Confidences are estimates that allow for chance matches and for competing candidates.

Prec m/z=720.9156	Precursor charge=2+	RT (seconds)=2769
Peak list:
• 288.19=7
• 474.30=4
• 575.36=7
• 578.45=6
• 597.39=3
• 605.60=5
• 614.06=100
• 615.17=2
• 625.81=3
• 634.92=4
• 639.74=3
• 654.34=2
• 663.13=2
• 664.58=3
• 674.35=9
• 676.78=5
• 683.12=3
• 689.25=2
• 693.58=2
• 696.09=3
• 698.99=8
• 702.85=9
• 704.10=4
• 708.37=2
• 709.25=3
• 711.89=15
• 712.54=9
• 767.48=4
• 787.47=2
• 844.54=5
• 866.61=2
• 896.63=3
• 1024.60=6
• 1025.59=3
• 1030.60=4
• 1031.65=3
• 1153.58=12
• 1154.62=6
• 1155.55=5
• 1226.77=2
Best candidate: LTPVGEGIVTQAQK (99%)
PTMs: none
Chemical formula: C63H109N17O21
Calculated mass: 1439.7984 Da
Error: +12.7 ppm
Explained intensity: 58%
Bonds covered: 8 of 13
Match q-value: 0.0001
Order taken from the database: P3-V4, G5-E6, Q11-K14
Fragment ions:
* 474.30 = y4
* 575.36 = y5
* 597.39 = b6
* 614.06 = y12++
* 654.34 = b7
* 664.58 = y13++
* 674.35 = y6
* 711.89 = p-H2O++
* 767.48 = b8
* 787.47 = y7
* 844.54 = y8
* 866.61 = b9
* 1030.60 = y10
* 1031.65 = y10 isotope
* 1226.77 = y12

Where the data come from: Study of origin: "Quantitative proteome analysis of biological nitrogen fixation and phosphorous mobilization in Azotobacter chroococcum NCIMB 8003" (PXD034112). Label-free quantitative proteomics of the free-living diazotroph Azotobacter chroococcum grown under nitrogen-fixing (diazotrophic) and/or phosphorus-mobilizing conditions. Cells were sampled at matched growth and consumption rates to compare proteome changes between conditions. The dataset was later reanalysed to test how statistical methods affect functional enrichment. Cells washed in phosphate buffer, sonicated, proteins precipitated with 2D Clean-Up kit, resuspended in urea buffer; label-free LC-MS/MS on Orbitrap Fusion. Experimental condition: organism: Azotobacter chroococcum; strain: NCIMB 8003; material: cells. Cleavage enzyme: trypsin. Instrument: Orbitrap Fusion, CID. The fragment scans are low resolution (about ±0.5 m/z).